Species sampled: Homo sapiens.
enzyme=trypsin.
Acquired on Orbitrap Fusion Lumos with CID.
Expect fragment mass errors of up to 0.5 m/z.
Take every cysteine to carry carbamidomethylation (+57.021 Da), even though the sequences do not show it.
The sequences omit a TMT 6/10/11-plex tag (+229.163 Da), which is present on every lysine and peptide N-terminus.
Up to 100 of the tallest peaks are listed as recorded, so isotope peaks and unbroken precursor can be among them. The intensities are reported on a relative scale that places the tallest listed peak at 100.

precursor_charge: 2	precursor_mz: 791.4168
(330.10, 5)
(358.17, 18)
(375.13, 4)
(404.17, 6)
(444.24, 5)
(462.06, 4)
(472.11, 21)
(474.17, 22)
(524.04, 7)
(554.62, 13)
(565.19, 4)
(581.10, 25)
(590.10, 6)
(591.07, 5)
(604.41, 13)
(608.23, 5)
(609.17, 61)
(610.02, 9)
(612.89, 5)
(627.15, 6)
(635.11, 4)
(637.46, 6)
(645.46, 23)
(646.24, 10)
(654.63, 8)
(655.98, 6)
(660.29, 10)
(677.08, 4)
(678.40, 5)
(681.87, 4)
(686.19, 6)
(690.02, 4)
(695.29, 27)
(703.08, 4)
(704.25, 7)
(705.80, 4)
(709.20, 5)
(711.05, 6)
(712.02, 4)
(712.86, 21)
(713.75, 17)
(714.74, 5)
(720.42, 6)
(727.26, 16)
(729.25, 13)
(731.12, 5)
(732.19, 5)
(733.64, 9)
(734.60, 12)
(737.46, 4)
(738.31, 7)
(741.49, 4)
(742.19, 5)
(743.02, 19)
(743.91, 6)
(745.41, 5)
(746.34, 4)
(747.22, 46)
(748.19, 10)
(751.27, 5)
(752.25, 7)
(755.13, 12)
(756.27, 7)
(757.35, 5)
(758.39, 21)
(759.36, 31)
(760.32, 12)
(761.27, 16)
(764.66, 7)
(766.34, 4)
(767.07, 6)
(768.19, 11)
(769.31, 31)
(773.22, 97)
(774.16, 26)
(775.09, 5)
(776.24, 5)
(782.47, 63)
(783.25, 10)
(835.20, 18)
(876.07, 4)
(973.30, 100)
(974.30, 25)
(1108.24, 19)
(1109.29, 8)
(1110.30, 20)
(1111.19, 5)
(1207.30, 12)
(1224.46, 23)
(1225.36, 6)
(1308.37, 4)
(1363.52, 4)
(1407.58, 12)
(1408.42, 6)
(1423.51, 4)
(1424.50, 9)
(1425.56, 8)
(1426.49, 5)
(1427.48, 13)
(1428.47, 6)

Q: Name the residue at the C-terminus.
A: R = arginine.

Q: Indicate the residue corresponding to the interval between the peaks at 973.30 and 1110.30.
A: Between the peaks lies a gap of 137.00, matching histidine (H), for which the residue mass is 137.06.

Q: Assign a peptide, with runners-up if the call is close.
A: QNHPESGEVTVR
Posterior probability: 99%

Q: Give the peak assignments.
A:
ion	m/z
y(3)	375.13
y(4)	474.17
y(6)	660.29
y(7)	747.22
y(9)	973.30
y(10)	1110.30
y(11)	1224.46
b(1)	358.17
b(2)	472.11
b(3)	609.17
b(5)	835.20
b(8)	1108.24
b(8)^2	554.62
b(10)^2	654.63
b(11)	1407.58
y(7)-H2O	729.25
a(1)	330.10
a(3)	581.10
prec-H2O^2	782.47
b(3) iso1	610.02
y(7) iso1	748.19
y(9) iso1	974.30
b(8) iso1	1109.29
y(10) iso1	1111.19
y(11) iso1	1225.36
b(11) iso1	1408.42